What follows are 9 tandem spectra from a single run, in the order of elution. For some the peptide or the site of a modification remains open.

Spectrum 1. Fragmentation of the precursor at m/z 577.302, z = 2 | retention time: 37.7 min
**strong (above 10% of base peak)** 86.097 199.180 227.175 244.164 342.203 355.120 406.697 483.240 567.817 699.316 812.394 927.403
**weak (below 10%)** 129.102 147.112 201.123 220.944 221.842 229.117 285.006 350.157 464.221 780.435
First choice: IIDISEHNGR
Posterior probability: 90%
Monoisotopic mass: 1152.5887 Da | Bond coverage: 4 of 9
Identified fragments: 86.097: imm L/I, 199.180: a2, 201.123: int(IS), 227.175: b2, 229.117: int(ID), 342.203: b3, 350.157: y6^2+, 406.697: y7^2+, 464.221: y8^2+, 483.240: y4, 699.316: y6, 812.394: y7

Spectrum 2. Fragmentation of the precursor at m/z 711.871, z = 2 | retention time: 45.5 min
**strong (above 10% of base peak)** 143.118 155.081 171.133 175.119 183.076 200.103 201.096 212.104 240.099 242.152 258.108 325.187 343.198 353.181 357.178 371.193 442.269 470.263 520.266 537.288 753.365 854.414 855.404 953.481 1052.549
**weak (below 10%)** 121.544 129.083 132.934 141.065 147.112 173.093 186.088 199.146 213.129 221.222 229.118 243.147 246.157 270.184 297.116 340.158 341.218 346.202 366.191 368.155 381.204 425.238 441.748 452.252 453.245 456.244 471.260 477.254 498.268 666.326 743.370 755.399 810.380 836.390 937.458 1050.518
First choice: EAGIVVTSEPGHAR
Posterior probability: 99%
Monoisotopic mass: 1421.7263 Da | Bond coverage: 9 of 13
Identified fragments: 155.081: int(PG), 173.093: a2, 175.119: y1, 183.076: b2-18, 199.146: int(VV), 240.099: b3-18, 242.152: int(AGI), 246.157: y2, 258.108: b3, 270.184: int(GIV), 341.218: int(AGIV), 343.198: a4, 353.181: b4-18, 366.191: y3-17, 371.193: b4, 442.269: a5, 452.252: b5-18, 470.263: b5, 520.266: y5-17, 537.288: y5, 666.326: y6, 753.365: y7, 854.414: y8, 953.481: y9, 1052.549: y10

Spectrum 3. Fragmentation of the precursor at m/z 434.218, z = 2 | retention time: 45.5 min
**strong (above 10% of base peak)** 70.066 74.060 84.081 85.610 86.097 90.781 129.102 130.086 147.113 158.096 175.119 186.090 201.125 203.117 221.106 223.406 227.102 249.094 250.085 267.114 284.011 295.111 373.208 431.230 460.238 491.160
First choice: M[+15.9949]FLSPEK
Posterior probability: 98%
Monoisotopic mass: 866.4208 Da | Bond coverage: 4 of 6
Identified fragments: 70.066: imm P, 84.081: imm K-17, 86.097: imm L/I, 129.102: y1-18, 130.086: y1-17, 147.113: y1, 201.125: int(LS), 227.102: int(PE), 267.114: a2, 295.111: b2, 373.208: y3, 431.230: b4-64, 460.238: y4

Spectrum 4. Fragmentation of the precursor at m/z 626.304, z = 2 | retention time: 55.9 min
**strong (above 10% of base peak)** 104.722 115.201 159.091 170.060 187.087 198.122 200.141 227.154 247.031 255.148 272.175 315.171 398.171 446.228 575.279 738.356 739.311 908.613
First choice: WIDVYENQGK
Posterior probability: 90%
Monoisotopic mass: 1250.5932 Da | Bond coverage: 3 of 9
Identified fragments: 159.091: imm W, 272.175: a2, 315.171: y3-17, 446.228: y4, 575.279: y5, 738.356: y6

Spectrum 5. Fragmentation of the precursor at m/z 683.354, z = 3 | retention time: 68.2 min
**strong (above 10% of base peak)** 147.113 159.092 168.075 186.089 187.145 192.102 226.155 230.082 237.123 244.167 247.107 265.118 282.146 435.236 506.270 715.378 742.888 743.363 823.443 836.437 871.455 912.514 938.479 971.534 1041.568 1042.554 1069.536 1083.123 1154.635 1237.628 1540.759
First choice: YTLADGSWIAVRPSGTEPK
Posterior probability: 90%
Monoisotopic mass: 2047.0375 Da | Bond coverage: 7 of 18
Identified fragments: 147.113: y1, 159.092: imm W, 226.155: y2-18, 237.123: a2, 244.167: y2, 247.107: b2-18, 265.118: b2, 742.888: y14^2+, 871.455: y8, 1041.568: y10, 1154.635: y11

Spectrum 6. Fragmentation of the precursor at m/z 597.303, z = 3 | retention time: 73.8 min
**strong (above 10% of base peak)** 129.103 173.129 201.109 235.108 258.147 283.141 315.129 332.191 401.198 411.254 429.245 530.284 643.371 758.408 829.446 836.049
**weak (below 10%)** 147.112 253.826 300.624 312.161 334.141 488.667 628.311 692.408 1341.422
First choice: TVAENLADFADLTPGQK
Posterior probability: 99%
Monoisotopic mass: 1788.8894 Da | Bond coverage: 8 of 16
Identified fragments: 129.103: y1-18, 147.112: y1, 173.129: a2, 258.147: y2-17, 283.141: int(PGQ), 315.129: int(AEN), 332.191: y3, 334.141: int(ADF), 401.198: b4, 429.245: y4, 530.284: y5, 643.371: y6, 758.408: y7, 829.446: y8

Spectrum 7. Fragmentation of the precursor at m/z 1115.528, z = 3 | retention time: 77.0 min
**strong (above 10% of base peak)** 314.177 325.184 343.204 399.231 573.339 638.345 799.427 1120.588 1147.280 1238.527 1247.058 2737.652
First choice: GATILAEVVGYGNTC[+57.0215]DAYHMTSPHPEGQGAIK
Posterior probability: 60%
Identified fragments: 325.184: b4-18, 343.204: b4, 573.339: y6, 638.345: b7-18, 799.427: y8, 1120.588: y11

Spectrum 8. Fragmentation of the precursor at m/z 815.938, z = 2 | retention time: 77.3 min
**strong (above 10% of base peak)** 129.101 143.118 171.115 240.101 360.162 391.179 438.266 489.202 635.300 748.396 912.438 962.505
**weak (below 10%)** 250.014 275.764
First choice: GLEQAGITILPFDEK
Posterior probability: 90%
Monoisotopic mass: 1629.8614 Da | Bond coverage: 5 of 14
Identified fragments: 129.101: y1-18, 143.118: a2, 171.115: b2, 391.179: y3, 635.300: y5, 748.396: y6, 962.505: y8

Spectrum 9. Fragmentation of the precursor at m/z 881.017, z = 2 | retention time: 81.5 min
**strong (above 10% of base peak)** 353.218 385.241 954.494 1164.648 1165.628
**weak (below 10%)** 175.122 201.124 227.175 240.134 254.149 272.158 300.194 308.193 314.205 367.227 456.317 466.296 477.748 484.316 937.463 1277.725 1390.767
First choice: VASILIPLPPLSEQQR
Posterior probability: 90%
Monoisotopic mass: 1760.0196 Da | Bond coverage: 4 of 15
Identified fragments: 175.122: y1, 201.124: int(SI), 227.175: int(IL), 240.134: b3-18, 353.218: b4-18, 456.317: a5, 466.296: b5-18, 477.748: y8^2+, 484.316: b5, 937.463: y8-17, 954.494: y8, 1164.648: y10, 1277.725: y11

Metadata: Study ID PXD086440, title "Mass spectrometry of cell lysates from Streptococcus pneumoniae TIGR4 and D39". Species listed for the study: Streptococcus pneumoniae TIGR4 and Streptococcus pneumoniae D39. Cell lysates of Streptococcus pneumoniae strains TIGR4, a TIGR4 prp deletion mutant and D39 were fractionated by size-exclusion chromatography to identify an unknown protease. Protein bands from SDS-PAGE of the collected fractions were excised and identified by LC-MS/MS. Proteins were digested with trypsin. Mass spectrometer: Q Exactive HF.